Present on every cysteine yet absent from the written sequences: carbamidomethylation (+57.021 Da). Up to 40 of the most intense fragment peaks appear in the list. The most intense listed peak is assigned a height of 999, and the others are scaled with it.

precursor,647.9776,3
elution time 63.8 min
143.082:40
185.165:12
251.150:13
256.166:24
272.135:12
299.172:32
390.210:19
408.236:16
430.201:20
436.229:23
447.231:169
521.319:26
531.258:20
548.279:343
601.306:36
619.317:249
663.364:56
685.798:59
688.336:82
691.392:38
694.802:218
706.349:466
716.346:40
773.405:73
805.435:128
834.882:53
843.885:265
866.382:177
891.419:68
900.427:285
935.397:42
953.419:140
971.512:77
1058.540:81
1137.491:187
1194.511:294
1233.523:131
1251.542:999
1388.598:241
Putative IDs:
* [Carbamyl]-VLGQLHGGPSSCSATGTNR (confidence 0.85)
Calculated mass: 1940.9123 Da; Cleavages seen: 13 of 18; Organism: Achromobacter lyticus; Neutral mass: 1940.911 Da; Order not shown by the fragments: G3-L5, P9-S10, T17-R19
Peak assignments: b1 (143.082) | int LH (251.150) | b2 (256.166) | y2-NH3 (272.135) | int LGQ (299.172) | y3 (390.210) | y4-NH3 (430.201) | int GQLH (436.229) | y4 (447.231) | y5-NH3 (531.258) | y5 (548.279) | y6-H2O (601.306) | y6 (619.317) | y14-H2O 2+ (685.798) | y7-H2O (688.336) | b6 (691.392) | y14 2+ (694.802) | y7 (706.349) | b8 (805.435) | y17-H2O 2+ (834.882) | y17 2+ (843.885) | y8 (866.382) | y18-H2O 2+ (891.419) | y18 2+ (900.427) | y9-H2O (935.397) | y9 (953.419) | b10-H2O (971.512) | b11-H2O (1058.540) | y11 (1137.491) | y12 (1194.511) | y13-H2O (1233.523) | y13 (1251.542) | y14 (1388.598)

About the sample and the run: The sample was obtained from Homo sapiens. Experimental condition: clinical group: ovarian cancer metastasis; extract: ECM enrichment, urea solubilization, trypsin digest. Digestion was done with trypsin. MS/MS acquired on Q Exactive.